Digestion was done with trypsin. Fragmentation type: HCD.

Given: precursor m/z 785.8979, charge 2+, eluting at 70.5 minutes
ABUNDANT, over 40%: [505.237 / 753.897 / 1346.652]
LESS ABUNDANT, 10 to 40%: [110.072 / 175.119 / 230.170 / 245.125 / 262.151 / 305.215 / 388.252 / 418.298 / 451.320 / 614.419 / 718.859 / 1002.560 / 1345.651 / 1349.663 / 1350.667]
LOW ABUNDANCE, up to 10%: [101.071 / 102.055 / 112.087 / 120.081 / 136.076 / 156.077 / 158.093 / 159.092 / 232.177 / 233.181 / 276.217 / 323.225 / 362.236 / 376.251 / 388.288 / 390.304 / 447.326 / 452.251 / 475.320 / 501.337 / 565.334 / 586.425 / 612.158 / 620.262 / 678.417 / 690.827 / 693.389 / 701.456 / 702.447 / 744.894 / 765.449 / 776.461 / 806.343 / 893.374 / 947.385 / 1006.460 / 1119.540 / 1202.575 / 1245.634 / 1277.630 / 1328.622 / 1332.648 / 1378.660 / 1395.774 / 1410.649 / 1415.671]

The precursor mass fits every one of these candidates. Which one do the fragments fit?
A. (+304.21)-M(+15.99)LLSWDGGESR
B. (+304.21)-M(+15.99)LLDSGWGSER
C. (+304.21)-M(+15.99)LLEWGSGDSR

Candidate A, (+304.21)-M(+15.99)LLSWDGGESR. Matched b and y fragment ions: 12 for A, 7 for B and 8 for C.

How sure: very strong
Marked peaks: 753.90 is p-CH4SO^2+ | 505.24 is y5 | 262.15 is y2 | 175.12 is y1 | 305.22 is cleaved tag | 1002.56 is b6-CH4SO | 614.42 is b3-CH4SO | 245.13 is y2-NH3 | 501.34 is b2-CH4SO | 893.37 is y8 | 1119.54 is y10 | 1006.46 is y9 | 701.46 is b4-CH4SO | 806.34 is y7 | 158.09 is y1-NH3 | 620.26 is y6 | 452.25 is b1 | 159.09 is imm(W) | 112.09 is imm(R-NH3) | 678.42 is b3 | 102.06 is imm(E) | 765.45 is b4 | 1378.66 is b10-H2O | 565.33 is b2